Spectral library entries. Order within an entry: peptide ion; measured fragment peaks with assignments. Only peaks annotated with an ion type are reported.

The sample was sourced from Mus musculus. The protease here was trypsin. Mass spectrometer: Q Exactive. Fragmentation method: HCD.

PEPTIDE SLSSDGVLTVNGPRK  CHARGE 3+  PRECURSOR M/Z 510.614
129.102 | 14 (y1-H2O) / 130.086 | 4 (y1-NH3) / 147.076 | 4 (SS-CO internal) / 147.113 | 8 (y1) / 173.128 | 100 (a2) / 175.071 | 4 (SS internal) /
183.112 | 4 (b2-H2O) / 201.123 | 21 (b2) / 272.124 | 3 (DGV internal) / 347.118 | 7 (SSDG internal) / 442.769 | 6 (y8^2) / 457.290 | 5 (y4) /
520.812 | 4 (y10^2) / 554.304 | 3 (y5-NH3) / 571.331 | 11 (y5) / 578.327 | 3 (y11^2) / 578.826 | 4 (y11^2 M+1) / 621.841 | 6 (y12^2) /
656.850 | 4 (y13-NH3^2) / 665.356 | 20 (y13^2) / 670.402 | 9 (y6) / 771.445 | 17 (y7) / 884.528 | 24 (y8)
Conf.: confident

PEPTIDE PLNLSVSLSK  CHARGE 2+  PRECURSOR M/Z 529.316
84.081 | 30 (immonium K-NH3) / 86.097 | 89 (immonium L/I) / 129.102 | 31 (y1-H2O) / 130.086 | 16 (y1-NH3) / 147.113 | 28 (y1) / 173.130 | 4 (LS-CO internal) /
183.113 | 4 (LS-H2O internal) / 183.149 | 100 (a2) / 200.139 | 7 (LN-CO internal) / 201.124 | 6 (LS internal) / 211.143 | 44 (b2) / 216.137 | 4 (y2-H2O) /
228.134 | 10 (LN internal) / 234.145 | 16 (y2) / 297.158 | 4 (NLS-H2O internal) / 315.166 | 4 (NLS internal) / 325.186 | 27 (b3) / 347.229 | 6 (y3) /
434.260 | 13 (y4) / 438.271 | 6 (b4) / 533.328 | 5 (y5) / 620.365 | 21 (y6) / 733.442 | 12 (y7) / 830.457 | 4 (y8-NH3) /
847.486 | 42 (y8) / 960.571 | 16 (y9)
Conf.: confident